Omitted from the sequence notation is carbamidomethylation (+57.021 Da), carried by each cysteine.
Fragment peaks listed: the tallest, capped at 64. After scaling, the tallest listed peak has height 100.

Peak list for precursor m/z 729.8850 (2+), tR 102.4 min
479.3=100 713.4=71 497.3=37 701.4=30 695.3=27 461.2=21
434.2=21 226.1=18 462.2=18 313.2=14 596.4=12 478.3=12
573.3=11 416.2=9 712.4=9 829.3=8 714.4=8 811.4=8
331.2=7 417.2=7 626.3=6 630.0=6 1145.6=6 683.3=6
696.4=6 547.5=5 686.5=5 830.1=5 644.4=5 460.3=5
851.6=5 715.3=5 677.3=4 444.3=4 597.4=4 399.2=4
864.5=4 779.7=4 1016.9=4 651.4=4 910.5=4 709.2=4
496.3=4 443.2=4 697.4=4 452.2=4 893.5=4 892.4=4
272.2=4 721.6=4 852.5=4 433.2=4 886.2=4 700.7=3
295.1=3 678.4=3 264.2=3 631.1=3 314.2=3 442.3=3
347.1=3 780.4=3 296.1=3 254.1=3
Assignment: unknown
Measured neutral mass: 1457.755 Da

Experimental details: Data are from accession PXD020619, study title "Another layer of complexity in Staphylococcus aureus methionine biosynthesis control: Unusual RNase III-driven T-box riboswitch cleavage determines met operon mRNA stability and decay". The biological source of the sample is Staphylococcus aureus subsp. aureus str. Newman. Cleavage enzyme: trypsin. Spectra were acquired by CID fragmentation. MS2 resolution: low (0.5 m/z tolerance).